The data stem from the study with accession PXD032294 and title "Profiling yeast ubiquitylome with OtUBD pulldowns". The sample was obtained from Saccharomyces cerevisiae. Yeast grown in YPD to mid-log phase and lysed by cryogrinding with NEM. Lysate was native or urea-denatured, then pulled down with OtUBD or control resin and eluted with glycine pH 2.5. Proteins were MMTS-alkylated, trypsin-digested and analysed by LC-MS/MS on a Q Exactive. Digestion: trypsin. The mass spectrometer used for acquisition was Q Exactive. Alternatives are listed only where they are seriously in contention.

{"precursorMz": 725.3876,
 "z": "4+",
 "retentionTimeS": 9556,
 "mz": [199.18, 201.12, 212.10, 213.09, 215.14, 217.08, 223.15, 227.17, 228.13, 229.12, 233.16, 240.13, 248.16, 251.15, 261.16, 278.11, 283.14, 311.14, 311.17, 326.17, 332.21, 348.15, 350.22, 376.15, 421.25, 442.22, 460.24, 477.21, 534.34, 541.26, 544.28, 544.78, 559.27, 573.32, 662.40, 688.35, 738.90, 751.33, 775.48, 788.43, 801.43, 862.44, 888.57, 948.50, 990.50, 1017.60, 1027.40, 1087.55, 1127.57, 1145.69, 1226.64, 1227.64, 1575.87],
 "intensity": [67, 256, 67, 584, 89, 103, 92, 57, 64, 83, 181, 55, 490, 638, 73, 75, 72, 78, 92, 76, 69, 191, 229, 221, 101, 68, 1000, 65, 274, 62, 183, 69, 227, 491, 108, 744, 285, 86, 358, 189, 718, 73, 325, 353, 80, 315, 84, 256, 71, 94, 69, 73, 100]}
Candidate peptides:
* HLVALQLLEKDTDVPDYFLDLPDTK [90%]
Precursor error: +5.2 ppm | Intensity explained: 80% | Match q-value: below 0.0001 | Species: Saccharomyces cerevisiae | Neutral mass: 2897.521 Da | Stretches of unproven order: H1-L2, D11-D13, P15-Y17, P22-D23, T24-K25
Fragment assignments: 248.16 is y2; 460.24 is y4; 573.32 is y5; 688.35 is y6; 801.43 is y7; 948.50 is y8; 251.15 is b2; 350.22 is b3; 421.25 is b4; 534.34 is b5; 662.40 is b6; 775.48 is b7; 888.57 is b8; 1017.60 is b9; 1145.69 is b10; 738.90 is b13^2+; 1575.87 is b14; 788.43 is b14^2+; 442.22 is y4-H2O; 332.21 is b3-H2O; 223.15 is a2; 199.18 is int LL-CO; 201.12 is int LD-CO; 213.09 is int PD; 217.08 is int DT; 227.17 is int LL; 229.12 is int LD; 283.14 is int YF-CO; 311.14 is int YF; 326.17 is int DLP; 376.15 is int PDY; 751.33 is int PDYFLD